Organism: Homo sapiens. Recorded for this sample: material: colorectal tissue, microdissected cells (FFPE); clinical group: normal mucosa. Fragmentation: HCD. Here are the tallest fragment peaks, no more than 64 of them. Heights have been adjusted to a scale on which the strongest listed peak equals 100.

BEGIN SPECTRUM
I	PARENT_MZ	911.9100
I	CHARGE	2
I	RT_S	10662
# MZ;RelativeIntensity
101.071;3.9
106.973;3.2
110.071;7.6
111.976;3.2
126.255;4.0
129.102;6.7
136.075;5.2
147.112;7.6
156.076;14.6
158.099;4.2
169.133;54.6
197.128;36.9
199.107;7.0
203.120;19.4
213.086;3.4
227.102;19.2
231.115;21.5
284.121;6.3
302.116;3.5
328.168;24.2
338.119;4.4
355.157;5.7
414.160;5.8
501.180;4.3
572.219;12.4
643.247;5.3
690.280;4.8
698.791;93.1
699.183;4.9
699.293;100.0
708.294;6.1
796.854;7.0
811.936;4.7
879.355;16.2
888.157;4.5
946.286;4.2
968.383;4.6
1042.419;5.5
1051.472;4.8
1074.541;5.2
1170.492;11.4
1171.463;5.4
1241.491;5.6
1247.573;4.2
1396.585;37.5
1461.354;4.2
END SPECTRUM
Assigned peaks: 156.076 is y1 +H, 414.160 is y3 +EE, 708.294 is y5 +FF, 879.355 is y7 +GN, 1042.419 is y8 +Y, 1170.492 is y10 +GA, 1396.585 is y12 +PE, 698.791 is y12++, 796.854 is y14++ +PV, 231.115 is b2 +MV, 328.168 is b3 +P, 690.280 is y5-H2O, 203.120 is a2, 169.133 is internal VP-CO, 197.128 is internal VP, 199.107 is internal PE-CO, 227.102 is internal PE, 284.121 is internal PEG, 355.157 is internal PEGA, 110.071 is imm(H), 136.075 is imm(Y), 699.293 is y12++ iso1
Ranking: {"MVPVPEGAYGNFFEEH": "99%"}
Modified residues: none
Formula: C84H115N19O25S
Precursor error: +1.2 ppm
Share of listed intensity explained: 81%
Source protein: Villin-like protein (VILL, O15195)
Protein positions: 24-39
Taxon: Homo sapiens
Measured neutral mass: 1821.805 Da
Order taken from the database: M1-V2, P5-E6, G7-A8, G10-N11